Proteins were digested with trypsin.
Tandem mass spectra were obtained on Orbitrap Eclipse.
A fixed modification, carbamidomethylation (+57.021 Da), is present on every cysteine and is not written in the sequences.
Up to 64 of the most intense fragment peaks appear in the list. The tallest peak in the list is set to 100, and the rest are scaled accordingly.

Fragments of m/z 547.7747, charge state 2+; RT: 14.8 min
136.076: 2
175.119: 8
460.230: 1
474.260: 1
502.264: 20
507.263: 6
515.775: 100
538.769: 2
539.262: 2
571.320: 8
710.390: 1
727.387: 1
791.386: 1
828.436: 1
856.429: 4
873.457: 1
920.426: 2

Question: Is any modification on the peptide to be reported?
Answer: Yes. Present: oxidation on M1.

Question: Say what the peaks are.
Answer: 515.78 = precursor-CH4SO(2+) | 571.32 = y5 | 175.12 = y1 | 856.43 = b8-CH4SO | 539.26 = precursor-NH3(2+) | 920.43 = b8 | 538.77 = precursor-H2O(2+) | 136.08 = imm. Y | 710.39 = y6-NH3 | 791.39 = b7 | 727.39 = b7-CH4SO | 460.23 = b4-CH4SO | 873.46 = y7-NH3

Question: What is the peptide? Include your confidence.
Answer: M(ox)GYRPAVER (prob. 99%)

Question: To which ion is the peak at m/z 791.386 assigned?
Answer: That's b7 at m/z 791.386, in other words the first 7 residues (MGYRPAV), charge 1+.